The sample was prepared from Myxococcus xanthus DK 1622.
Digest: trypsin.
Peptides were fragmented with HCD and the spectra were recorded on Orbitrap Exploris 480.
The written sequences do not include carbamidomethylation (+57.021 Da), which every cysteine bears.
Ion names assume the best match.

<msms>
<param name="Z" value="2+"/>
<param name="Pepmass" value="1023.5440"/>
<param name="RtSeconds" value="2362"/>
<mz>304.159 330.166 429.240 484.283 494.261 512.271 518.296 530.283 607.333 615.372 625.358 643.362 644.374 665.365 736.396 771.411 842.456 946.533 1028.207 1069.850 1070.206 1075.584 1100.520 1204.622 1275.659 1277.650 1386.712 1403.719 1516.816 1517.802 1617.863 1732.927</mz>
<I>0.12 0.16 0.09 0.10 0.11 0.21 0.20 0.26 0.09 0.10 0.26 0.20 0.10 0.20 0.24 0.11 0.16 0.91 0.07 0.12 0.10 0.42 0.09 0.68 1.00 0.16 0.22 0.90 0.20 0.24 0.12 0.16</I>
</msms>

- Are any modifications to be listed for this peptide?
  No, there is none to report.

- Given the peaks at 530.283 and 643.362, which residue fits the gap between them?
  The gap equals 113.079 and corresponds to leucine or isoleucine (L/I), which has a residue mass of 113.084.

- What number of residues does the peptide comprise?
  18 residues long.

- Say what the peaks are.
  - y2, 304.159
- y4, 518.296
- y5, 665.365
- y6, 736.396
- y8, 946.533
- y9, 1075.584
- y10, 1204.622
- y11, 1275.659
- y12, 1403.719
- y13, 1516.816
- y14, 1617.863
- b4, 429.240
- b5, 530.283
- b6, 643.362
- b7, 771.411
- b8, 842.456
- y12-17, 1386.712
- b5-18, 512.271
- b6-18, 625.358
- a6, 615.372
- int LDT, 330.166

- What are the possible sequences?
  SLLDTLQAEEPIAFTLER
Confidence: 99%